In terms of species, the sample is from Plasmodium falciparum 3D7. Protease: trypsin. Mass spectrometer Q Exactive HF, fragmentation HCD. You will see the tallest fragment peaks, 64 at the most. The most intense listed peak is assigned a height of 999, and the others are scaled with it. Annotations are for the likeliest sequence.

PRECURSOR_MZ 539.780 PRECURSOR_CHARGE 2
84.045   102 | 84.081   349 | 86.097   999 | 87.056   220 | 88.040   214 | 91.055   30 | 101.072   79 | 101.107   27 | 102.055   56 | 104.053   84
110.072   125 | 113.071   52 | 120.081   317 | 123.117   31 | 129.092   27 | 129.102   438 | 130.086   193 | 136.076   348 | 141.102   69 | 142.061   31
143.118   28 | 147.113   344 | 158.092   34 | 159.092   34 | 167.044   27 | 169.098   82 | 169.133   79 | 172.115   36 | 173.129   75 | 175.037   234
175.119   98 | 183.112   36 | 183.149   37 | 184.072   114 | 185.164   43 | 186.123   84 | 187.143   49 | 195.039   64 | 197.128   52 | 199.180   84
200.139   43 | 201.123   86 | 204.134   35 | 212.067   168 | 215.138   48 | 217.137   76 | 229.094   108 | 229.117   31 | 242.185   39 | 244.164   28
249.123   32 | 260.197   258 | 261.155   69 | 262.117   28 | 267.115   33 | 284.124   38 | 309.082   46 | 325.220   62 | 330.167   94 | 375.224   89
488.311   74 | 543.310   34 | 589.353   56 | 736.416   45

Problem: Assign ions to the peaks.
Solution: 147.11 y1 +K | 260.20 y2 +L | 375.22 y3 +D | 488.31 y4 +L | 589.35 y5 +T | 736.42 y6 +F | 229.09 b2 +NN | 129.10 y1-H2O | 130.09 y1-NH3 | 242.19 y2-H2O | 212.07 b2-NH3 | 87.06 a1 | 187.14 internal TL-CO | 197.13 internal TL-H2O | 201.12 internal LD-CO | 215.14 internal TL | 229.12 internal LD | 249.12 internal FT | 262.12 internal NF | 330.17 internal TLD | 84.08 imm. K-NH3 | 86.10 imm. L/I | 88.04 imm. D | 101.11 imm. K | 120.08 imm. F

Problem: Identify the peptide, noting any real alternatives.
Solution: NNNFTLDLK (prob. 99%)

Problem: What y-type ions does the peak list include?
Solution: y1, y2, y3, y4, y5 and y6.